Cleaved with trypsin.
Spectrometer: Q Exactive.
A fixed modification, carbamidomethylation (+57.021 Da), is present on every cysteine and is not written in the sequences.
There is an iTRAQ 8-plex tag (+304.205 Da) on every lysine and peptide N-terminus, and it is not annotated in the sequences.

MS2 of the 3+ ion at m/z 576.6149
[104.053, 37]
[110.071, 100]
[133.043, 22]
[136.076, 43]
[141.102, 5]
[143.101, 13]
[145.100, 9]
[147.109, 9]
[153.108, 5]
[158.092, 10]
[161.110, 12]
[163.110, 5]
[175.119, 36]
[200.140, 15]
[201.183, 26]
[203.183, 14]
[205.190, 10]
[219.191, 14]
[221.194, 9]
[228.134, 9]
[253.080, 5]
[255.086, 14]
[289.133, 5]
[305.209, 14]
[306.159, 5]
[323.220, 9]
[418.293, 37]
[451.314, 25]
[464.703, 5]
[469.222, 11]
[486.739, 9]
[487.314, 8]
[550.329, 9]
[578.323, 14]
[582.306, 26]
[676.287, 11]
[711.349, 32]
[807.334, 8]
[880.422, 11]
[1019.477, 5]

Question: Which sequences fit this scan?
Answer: LCMGNHELYMR
How sure: confident, 99%

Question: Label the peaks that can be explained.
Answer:
y1 175.119
y2 306.159
y3 469.222
y4 582.306
y5 711.349
y8 1019.477
b1 418.293
b2 578.323
b5 880.422
y1-NH3 158.092
y2-NH3 289.133
a2 550.329
M immonium 104.053
H immonium 110.071
C(cam) immonium 133.043
Y immonium 136.076

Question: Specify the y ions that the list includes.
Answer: y1, y2, y3, y4, y5 and y8.

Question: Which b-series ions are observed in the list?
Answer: b1, b2 and b5.